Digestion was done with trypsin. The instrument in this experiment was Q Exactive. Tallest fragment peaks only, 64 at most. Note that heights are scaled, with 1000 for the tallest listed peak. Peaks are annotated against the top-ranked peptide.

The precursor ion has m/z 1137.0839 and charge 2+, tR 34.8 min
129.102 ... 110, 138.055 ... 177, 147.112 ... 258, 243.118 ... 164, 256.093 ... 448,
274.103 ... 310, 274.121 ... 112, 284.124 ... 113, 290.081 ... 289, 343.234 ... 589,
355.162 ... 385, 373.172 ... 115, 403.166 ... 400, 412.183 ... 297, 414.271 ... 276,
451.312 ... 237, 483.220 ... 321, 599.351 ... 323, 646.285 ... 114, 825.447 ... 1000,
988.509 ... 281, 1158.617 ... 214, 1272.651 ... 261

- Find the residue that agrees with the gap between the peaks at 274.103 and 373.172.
  It works out to 99.069, which fits valine (V) (residue mass 99.068).

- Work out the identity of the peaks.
  y1 at 147.11, y3 at 343.23, y4 at 414.27, y6 at 599.35, y8 at 825.45, y9 at 988.51, y11 at 1158.62, y12 at 1272.65, b3 at 274.10, b4 at 373.17, b6 at 646.29, y1-H2O at 129.10, b3-H2O at 256.09, b4-H2O at 355.16, internal LC[Carbamidomethyl] at 274.12, internal PEG at 284.12, internal C[Carbamidomethyl]E at 290.08, internal LC[Carbamidomethyl]E at 403.17, internal PEGQ at 412.18, internal PEGQA at 483.22

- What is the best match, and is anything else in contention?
  DGTVLC[Carbamidomethyl]ELINGLYPEGQAPVK (confidence 0.99)

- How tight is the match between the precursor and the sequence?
  m/z calculated: 1137.0777. Resulting error: +5.4 ppm.

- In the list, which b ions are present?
  b3, b4 and b6.